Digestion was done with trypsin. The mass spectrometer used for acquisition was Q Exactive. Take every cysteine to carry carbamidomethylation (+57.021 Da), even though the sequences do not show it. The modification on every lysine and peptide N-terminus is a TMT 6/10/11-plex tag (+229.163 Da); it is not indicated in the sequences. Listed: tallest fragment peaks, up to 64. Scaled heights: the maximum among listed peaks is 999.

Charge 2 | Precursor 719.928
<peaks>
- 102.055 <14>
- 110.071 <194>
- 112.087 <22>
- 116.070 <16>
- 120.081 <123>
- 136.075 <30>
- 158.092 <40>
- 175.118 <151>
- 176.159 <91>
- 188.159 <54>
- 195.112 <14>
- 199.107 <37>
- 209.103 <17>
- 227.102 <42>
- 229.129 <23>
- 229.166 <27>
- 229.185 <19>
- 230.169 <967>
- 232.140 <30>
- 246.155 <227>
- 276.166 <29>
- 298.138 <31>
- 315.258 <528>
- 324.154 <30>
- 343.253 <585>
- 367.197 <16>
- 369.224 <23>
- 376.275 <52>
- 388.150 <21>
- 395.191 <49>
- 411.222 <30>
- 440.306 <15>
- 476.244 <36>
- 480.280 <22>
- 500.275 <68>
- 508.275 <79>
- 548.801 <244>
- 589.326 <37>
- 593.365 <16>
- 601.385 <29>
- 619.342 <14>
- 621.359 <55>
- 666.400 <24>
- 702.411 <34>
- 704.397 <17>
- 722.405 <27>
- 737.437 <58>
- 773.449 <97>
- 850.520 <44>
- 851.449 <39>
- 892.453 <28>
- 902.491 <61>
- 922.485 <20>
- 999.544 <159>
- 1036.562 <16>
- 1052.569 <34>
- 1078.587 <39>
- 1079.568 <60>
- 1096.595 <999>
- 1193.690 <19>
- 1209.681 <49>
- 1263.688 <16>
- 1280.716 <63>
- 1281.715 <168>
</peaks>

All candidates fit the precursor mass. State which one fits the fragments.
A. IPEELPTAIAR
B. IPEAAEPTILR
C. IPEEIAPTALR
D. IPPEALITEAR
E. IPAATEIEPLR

D, peptide IPPEALITEAR.

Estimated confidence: 99%
Fragment matches: [(175.118, "y1"), (246.155, "y2"), (476.244, "y4"), (589.326, "y5"), (702.411, "y6"), (773.449, "y7"), (902.491, "y8"), (999.544, "y9"), (500.275, "y9++"), (1096.595, "y10"), (548.801, "y10++"), (343.253, "b1"), (440.306, "b2"), (666.400, "b4"), (737.437, "b5"), (850.520, "b6"), (1193.690, "b9"), (158.092, "y1-NH3"), (229.129, "y2-NH3"), (1078.587, "y10-H2O"), (1079.568, "y10-NH3"), (315.258, "a1"), (195.112, "int PP"), (199.107, "int PE-CO"), (227.102, "int PE"), (298.138, "int PEA"), (324.154, "int PPE"), (395.191, "int PPEA"), (411.222, "int PEAL"), (508.275, "int PPEAL"), (621.359, "int PPEALI"), (102.055, "imm E"), (112.087, "imm R-NH3"), (230.169, "tag ion")]